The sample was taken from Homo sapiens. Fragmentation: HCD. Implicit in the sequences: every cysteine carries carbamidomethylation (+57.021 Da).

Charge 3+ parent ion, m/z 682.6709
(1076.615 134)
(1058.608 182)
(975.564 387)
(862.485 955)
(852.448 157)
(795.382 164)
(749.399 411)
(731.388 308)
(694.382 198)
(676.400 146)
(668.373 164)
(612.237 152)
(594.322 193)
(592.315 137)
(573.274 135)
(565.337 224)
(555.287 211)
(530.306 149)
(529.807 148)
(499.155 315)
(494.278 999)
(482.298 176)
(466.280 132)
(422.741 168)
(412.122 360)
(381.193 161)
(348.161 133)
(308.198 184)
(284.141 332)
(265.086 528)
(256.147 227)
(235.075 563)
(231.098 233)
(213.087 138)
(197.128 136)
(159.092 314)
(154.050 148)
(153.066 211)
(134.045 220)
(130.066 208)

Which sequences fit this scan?
WPPLPGTLLTEASALSM[+15.9949]MD, near certain, 98%

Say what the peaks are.
134.045 y1, 159.092 Imm-W, 213.087 int. TE-H2O, 231.098 int. TE, 235.075 int. SM[+15.9949], 256.147 a2, 265.086 y2, 284.141 b2, 308.198 int. PPL, 348.161 int. LSM[+15.9949], 381.193 b3, 412.122 y3, 466.280 a4, 482.298 int. PGTLL, 494.278 b4, 499.155 y4, 612.237 y5, 731.388 b7-H2O, 749.399 b7, 862.485 b8, 975.564 b9, 1058.608 b10-H2O, 1076.615 b10

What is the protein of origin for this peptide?
von Willebrand factor C and EGF domain-containing protein (VWCE, Q96DN2), residues 887 to 905.